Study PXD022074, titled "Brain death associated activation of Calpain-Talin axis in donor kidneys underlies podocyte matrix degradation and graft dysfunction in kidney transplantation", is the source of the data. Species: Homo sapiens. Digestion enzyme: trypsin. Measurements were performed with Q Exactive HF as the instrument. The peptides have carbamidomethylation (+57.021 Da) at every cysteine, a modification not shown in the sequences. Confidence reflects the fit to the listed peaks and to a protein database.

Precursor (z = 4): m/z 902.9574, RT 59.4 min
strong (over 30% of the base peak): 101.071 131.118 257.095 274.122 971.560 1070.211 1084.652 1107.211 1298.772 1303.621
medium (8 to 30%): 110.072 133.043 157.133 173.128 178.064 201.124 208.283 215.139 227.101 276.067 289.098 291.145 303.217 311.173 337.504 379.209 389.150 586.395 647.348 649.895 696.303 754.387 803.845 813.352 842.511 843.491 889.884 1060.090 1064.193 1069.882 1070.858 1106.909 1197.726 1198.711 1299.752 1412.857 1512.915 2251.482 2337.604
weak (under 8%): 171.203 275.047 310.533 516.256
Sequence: LCQPEGIHICDGTEAENTATLTLLEQQGLIRK (0.90)
Mods: only the fixed ones; Chemical formula: C152H254N44O53S2; Theoretical neutral mass: 3607.7974 Da; Intensity explained: 47%; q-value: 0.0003; Species: Homo sapiens; Observed mass: 3607.800 Da
Fragment matches:
- 101.071: Imm-Q
- 110.072: Imm-H
- 133.043: Imm-C(cam)
- 274.122: b2
- 303.217: y2
- 389.150: internal ICD
- 516.256: b9-NH3++
- 586.395: y5
- 647.348: internal PEGIHI
- 649.895: y11++
- 842.511: y7
- 971.560: y8
- 1069.882: y29+++
- 1070.211: y29+++ isotope
- 1084.652: y9
- 1197.726: y10
- 1298.772: y11
- 1512.915: y13